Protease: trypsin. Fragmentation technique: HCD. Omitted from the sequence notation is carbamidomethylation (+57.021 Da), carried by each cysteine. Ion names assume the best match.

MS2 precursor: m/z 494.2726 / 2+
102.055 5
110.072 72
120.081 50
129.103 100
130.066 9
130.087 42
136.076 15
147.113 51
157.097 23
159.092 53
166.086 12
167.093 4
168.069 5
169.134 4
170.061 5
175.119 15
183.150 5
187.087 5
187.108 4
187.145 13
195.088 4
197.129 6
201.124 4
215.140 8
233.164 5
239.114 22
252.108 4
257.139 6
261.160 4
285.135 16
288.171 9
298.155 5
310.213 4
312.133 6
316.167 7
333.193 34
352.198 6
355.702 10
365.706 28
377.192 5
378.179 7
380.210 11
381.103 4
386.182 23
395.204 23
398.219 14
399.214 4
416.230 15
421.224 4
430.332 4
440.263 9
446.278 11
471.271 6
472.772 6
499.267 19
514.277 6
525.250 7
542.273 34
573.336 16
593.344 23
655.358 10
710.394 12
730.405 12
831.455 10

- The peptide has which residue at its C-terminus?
  That is lysine (K).

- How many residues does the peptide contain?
  Peptide length = 7 residues.

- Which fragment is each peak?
  imm H: 110.072
imm F: 120.081
a1: 129.103
y1-NH3: 130.087
y1: 147.113
b1: 157.097
imm W: 159.092
int FI-CO: 233.164
int TH: 239.114
int HF-CO: 257.139
int FI: 261.160
int HF: 285.135
y2-NH3: 316.167
y2: 333.193
y5²⁺: 365.706
b3-H2O: 377.192
int THF: 386.182
b3: 395.204
int HFI: 398.219
y6²⁺: 416.230
b6²⁺: 421.224
y3: 446.278
int THFI: 499.267
a4: 514.277
b4: 542.273
y4: 593.344
b5: 655.358
y5: 730.405
y6: 831.455

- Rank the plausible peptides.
  (+43.01)-LTHFIWK
Confidence: high
Other candidates: nothing close

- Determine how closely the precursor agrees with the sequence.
  Calc. m/z 494.2742, error -3.2 ppm.

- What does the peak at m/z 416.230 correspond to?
  Peak m/z 416.230 -> y6²⁺: the last 6 residues (THFIWK), charge 2+.